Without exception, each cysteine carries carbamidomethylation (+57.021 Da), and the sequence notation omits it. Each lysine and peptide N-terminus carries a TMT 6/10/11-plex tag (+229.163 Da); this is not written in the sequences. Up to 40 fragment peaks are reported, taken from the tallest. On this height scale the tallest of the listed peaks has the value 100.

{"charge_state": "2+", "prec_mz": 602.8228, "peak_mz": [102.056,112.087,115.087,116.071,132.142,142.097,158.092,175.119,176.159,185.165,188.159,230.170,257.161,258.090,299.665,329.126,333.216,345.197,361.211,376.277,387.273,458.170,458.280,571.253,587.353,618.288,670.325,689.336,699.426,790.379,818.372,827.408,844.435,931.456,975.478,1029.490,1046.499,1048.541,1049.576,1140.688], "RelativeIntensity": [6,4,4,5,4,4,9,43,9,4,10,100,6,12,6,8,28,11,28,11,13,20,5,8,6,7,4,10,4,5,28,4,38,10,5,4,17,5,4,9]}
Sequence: MPCAELVR [firm, 99%]
PTMs: only the fixed ones | Formula: C48[13C]4H90N13[15N]O14S2 | Theoretical neutral mass: 1203.6307 Da | Precursor mass error: +0.3 ppm | Matched intensity: 76% | Bond coverage: 6 of 7 | Protein: Insulin-like growth factor-binding protein 2 (IGFBP2, P18065) | Taxon: Homo sapiens
Annotated peaks:
m/z 102.06: immonium E
m/z 112.09: immonium R-17
m/z 158.09: y1-17
m/z 175.12: y1
m/z 230.17: whole tag
m/z 257.16: y2-17
m/z 258.09: int. PC
m/z 329.13: int. PCA
m/z 333.22: a1
m/z 361.21: b1
m/z 387.27: y3
m/z 458.17: int. PCAE
m/z 571.25: int. PCAEL
m/z 587.35: y5
m/z 618.29: b3
m/z 670.33: int. PCAELV
m/z 689.34: b4
m/z 790.38: a5
m/z 818.37: b5
m/z 827.41: y7-17
m/z 844.44: y7
m/z 931.46: b6

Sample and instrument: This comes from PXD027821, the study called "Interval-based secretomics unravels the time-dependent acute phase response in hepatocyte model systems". This sample is of Homo sapiens origin. Cleaved with trypsin. Instrument: Q Exactive.